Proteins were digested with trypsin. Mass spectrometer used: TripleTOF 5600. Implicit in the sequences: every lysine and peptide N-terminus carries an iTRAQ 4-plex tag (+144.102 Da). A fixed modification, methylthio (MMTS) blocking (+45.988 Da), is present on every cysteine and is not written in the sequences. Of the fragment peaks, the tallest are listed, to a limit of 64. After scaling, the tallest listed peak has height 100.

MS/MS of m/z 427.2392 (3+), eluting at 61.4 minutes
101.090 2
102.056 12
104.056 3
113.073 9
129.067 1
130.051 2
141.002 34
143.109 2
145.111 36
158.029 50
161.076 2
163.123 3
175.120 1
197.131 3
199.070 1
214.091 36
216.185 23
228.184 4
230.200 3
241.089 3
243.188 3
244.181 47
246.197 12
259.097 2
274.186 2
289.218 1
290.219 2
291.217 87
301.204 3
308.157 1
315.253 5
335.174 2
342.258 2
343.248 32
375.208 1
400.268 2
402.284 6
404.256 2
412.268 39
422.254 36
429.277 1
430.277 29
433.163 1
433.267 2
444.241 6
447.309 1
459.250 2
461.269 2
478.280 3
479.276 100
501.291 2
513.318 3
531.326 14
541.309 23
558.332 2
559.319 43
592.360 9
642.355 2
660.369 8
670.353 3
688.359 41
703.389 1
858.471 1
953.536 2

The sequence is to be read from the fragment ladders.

Taking the precursor at m/z 427.2392 with its charge of 3+, we get a neutral mass of 1278.696 Da.

y ladder, read from the C-terminal end, beginning with water plus a proton (19.018):
y1 291.217: +272.199 = K(+144.10)
y2 422.254: +131.037 = M
y3 479.276: +57.022 = G
y4 592.360: +113.084 = L/I
From the final y ion to the full peptide (MH+): 687.34 = a stretch of undetermined residues

b ladder as read from the N-terminus, with a proton (1.007) as the base:
b1 244.181: +243.174 = V with the terminal +144.10
b2 343.248: +99.067 = V
b3 430.277: +87.029 = S
b4 559.319: +129.042 = E
b5 688.359: +129.040 = E
b7 858.471: +170.112 = perhaps A + V, or G + L/I (order unknown)
From the final b ion to the full peptide (MH+, water subtracted): 403.22 = perhaps K(+144.10) + M (order unknown)

With a calculated mass of 1278.710 Da, VVSEEIGMK is the matched peptide. The masses do not tell L from I, so that choice is not read from the ladders.

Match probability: 99%
Fragment annotation: y1 (291.217) | y2 (422.254) | y3 (479.276) | y4 (592.360) | b1 (244.181) | b2 (343.248) | b3 (430.277) | b4 (559.319) | b5 (688.359) | b7 (858.471) | y1-NH3 (274.186) | y3-H2O (461.269) | y5-H2O (703.389) | b3-H2O (412.268) | b4-H2O (541.309) | b5-H2O (670.353) | a1 (216.185) | a2 (315.253) | a3 (402.284) | a4 (531.326) | a5 (660.369) | E immonium (102.056)